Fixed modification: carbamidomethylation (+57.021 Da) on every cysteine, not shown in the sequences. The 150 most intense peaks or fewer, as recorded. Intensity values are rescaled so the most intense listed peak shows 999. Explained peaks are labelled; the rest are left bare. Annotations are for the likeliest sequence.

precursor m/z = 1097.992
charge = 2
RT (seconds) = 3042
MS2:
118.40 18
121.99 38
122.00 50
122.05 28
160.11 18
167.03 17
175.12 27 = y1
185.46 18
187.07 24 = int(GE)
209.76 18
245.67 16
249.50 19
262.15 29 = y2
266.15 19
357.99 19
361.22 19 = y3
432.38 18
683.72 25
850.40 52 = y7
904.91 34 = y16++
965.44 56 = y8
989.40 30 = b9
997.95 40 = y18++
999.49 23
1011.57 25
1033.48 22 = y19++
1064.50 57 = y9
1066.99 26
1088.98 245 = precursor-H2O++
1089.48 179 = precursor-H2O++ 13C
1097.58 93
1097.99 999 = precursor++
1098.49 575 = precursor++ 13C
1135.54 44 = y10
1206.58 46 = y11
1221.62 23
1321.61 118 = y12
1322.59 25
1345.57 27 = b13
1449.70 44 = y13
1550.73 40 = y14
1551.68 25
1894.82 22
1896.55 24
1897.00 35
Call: EAGEEETKDAAVDTEMQVSR (prob. 99%)
Mods: none | Molecular formula: C87H143N25O39S | Theoretical neutral mass: 2193.9696 Da | Intensity explained: 81% | Observed mass: 2193.969 Da | Residues the ladder does not order: G3-E4, T14-Q17

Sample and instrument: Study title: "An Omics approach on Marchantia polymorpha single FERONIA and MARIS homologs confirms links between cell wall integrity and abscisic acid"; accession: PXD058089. Sample from Marchantia polymorpha. Sample conditions: run type: fraction series; material: thallus with rhizoids; pooled conditions: Tak-1, Tak-2, Mpfer-1, Mpmri-1; extract: strong cation exchange fractionation; fraction: SCX fraction 5. Enzyme used for proteolysis: trypsin. Mass spectrometer: Q Exactive Plus. Fragmentation method: HCD.